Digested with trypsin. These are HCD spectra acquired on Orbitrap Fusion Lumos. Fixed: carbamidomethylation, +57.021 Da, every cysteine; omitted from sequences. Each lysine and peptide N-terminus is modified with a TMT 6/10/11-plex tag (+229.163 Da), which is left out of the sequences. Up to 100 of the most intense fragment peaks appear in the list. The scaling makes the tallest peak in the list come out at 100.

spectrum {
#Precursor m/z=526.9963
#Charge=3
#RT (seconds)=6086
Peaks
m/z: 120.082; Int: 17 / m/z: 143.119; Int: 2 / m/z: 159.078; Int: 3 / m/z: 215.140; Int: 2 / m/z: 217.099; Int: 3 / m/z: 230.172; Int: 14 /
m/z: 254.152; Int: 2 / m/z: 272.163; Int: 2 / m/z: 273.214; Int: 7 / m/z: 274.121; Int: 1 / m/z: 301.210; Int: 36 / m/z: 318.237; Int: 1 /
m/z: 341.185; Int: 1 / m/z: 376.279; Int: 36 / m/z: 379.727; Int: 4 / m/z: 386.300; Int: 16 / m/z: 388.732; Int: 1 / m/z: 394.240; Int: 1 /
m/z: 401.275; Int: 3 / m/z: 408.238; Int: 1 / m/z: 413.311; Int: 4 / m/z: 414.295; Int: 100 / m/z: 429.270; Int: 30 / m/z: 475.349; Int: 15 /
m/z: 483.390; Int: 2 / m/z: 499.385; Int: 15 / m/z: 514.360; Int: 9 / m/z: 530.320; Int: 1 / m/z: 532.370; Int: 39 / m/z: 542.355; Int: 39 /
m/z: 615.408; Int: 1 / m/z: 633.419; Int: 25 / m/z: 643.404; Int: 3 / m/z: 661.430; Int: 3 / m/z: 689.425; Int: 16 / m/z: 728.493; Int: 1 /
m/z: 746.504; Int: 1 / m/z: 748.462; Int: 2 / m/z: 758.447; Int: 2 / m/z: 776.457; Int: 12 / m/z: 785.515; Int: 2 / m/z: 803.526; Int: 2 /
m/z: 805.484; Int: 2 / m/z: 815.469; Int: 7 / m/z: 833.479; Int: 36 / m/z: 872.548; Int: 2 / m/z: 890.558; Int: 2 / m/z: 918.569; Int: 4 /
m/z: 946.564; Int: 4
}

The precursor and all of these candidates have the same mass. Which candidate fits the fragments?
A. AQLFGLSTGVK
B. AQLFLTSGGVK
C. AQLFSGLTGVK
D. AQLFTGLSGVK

Answer: C

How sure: 0.99
Fragment assignments: 542.355: b3; 532.370: y3; 301.210: b1; 376.279: y1; 833.479: b6; 429.270: b2; 633.419: y4; 120.082: imm(F); 689.425: b4; 475.349: y2; 230.172: whole tag; 776.457: b5; 514.360: a3; 815.469: b6-H2O; 273.214: a1; 946.564: b7; 918.569: a7; 661.430: a4; 159.078: internal TG; 401.275: a2; 805.484: a6; 215.140: internal LT; 758.447: b5-H2O; 748.462: a5; 785.515: y6-H2O; 890.558: y7; 272.163: internal GLT; 872.548: y7-H2O; 254.152: internal GLT-H2O; 803.526: y6; 615.408: y4-H2O; 746.504: y5; 728.493: y5-H2O